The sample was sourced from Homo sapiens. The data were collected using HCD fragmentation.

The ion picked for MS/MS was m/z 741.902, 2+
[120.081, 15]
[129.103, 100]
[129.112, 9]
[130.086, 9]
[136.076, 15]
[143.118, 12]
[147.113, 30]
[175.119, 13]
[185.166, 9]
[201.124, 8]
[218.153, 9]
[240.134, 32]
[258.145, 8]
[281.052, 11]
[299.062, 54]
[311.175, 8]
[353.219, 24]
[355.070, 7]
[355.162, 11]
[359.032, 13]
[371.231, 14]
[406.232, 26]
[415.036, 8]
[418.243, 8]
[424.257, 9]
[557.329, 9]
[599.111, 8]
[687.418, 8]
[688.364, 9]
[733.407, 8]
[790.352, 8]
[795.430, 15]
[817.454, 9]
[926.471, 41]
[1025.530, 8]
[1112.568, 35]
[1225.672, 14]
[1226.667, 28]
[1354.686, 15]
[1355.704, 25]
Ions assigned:
y1	147.11
y2	218.15
y4	406.23
y7	795.43
y8	926.47
y9	1025.53
y10	1112.57
y11	1225.67
y12	1354.69
b2	258.15
b3	371.23
b5	557.33
b6	688.36
y1-H2O	129.10
y1-NH3	130.09
y2-NH3	201.12
b2-H2O	240.13
b3-H2O	353.22
imm(F)	120.08
ID: KELSVMFIETSAK
Chance of being right: 90%
PTMs: none; Chemical formula: C66H111N15O21S; Monoisotopic mass: 1481.7800 Da; From protein: Ras-related protein Rab-6B (RAB6B, Q9NRW1); Residues the ladder does not order: F7-E9, T10-S11